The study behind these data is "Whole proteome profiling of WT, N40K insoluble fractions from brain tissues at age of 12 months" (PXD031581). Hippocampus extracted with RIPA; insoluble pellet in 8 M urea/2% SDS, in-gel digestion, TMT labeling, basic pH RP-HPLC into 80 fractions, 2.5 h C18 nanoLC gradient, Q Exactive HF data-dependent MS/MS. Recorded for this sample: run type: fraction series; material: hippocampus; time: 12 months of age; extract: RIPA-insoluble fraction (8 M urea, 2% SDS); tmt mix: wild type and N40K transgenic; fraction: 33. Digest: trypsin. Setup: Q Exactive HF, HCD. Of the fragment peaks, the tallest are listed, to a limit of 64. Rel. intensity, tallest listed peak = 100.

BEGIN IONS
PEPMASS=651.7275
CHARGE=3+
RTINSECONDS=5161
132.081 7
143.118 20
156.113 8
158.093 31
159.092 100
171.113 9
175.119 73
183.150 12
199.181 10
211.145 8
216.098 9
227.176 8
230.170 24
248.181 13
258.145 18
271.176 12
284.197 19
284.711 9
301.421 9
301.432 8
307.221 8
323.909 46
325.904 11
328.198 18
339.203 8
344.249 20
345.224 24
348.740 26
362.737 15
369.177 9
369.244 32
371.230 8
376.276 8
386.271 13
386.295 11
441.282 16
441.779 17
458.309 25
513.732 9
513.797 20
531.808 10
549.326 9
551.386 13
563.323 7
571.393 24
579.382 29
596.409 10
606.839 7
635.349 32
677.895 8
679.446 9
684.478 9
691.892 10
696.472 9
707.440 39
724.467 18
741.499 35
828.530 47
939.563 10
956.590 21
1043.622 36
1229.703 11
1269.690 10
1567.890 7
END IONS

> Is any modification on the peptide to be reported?
Yes, the peptide has a TMT 6/10/11-plex tag on the N-terminus.

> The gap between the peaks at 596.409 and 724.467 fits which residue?
The gap comes to 128.058. The residue that fits is glutamine (Q), residue mass 128.059.

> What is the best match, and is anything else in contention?
(tmt)-RPLQWSQSGLLLGLR (99%)

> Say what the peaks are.
175.12 is y1; 345.22 is y3; 458.31 is y4; 571.39 is y5; 684.48 is y6; 741.50 is y7; 828.53 is y8; 956.59 is y9; 1043.62 is y10; 1229.70 is y11; 1567.89 is y14; 386.27 is b1; 596.41 is b3; 724.47 is b4; 362.74 is b4++; 563.32 is b7++; 606.84 is b8++; 1269.69 is b9; 635.35 is b9++; 691.89 is b10++; 158.09 is y1-NH3; 271.18 is y2-NH3; 328.20 is y3-NH3; 441.28 is y4-NH3; 939.56 is y9-NH3; 513.80 is y10-NH3++; 579.38 is b3-NH3; 707.44 is b4-NH3; 696.47 is a4; 143.12 is GL-CO internal; 171.11 is GL internal; 183.15 is PL-CO internal; 199.18 is LL-CO internal; 211.15 is PL internal; 216.10 is SQ internal; 227.18 is LL internal; 258.15 is SGL internal; 284.20 is GLL internal; 339.20 is PLQ internal; 371.23 is SGLL internal; 159.09 is imm W; 230.17 is cleaved tag

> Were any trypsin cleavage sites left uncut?
There are none.

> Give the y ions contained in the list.
y1, y3, y4, y5, y6, y7, y8, y9, y10, y11 and y14.

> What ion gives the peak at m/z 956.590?
That peak, m/z 956.590, is y9: the last 9 residues (QSGLLLGLR), charge 1+.